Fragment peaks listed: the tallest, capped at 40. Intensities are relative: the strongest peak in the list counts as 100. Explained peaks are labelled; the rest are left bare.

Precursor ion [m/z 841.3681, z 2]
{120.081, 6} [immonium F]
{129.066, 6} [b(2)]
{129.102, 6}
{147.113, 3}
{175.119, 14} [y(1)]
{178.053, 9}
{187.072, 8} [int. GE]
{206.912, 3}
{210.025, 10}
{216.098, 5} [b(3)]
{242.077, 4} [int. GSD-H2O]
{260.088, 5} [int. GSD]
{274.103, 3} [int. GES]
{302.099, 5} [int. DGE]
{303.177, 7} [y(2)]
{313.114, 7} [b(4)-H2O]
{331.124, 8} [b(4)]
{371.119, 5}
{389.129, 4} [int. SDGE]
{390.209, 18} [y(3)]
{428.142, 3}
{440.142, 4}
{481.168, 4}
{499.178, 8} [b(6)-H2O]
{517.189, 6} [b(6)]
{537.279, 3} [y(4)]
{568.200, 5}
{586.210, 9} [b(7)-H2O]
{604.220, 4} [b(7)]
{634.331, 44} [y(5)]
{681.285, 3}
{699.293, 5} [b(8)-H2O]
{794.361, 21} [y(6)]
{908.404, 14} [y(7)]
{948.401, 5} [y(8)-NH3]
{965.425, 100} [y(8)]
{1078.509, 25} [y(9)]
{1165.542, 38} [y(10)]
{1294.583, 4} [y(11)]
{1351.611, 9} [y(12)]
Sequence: AGSDGESIGNC(cam)PFSQR
Estimated confidence: very high
Mods: carbamidomethylation on C11 | Formula: C67H104N22O27S | Precursor error: +3.2 ppm | Backbone bonds with an ion: 14 of 15 | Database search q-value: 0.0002 | Organism: Homo sapiens | Residues whose order the peaks leave open: A1-G2

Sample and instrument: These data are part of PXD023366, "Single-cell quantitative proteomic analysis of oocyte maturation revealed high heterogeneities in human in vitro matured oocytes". Origin (species): Homo sapiens. The proteins underwent trypsin digestion. The measurements used Q Exactive HF as the mass spectrometer and HCD for fragmentation.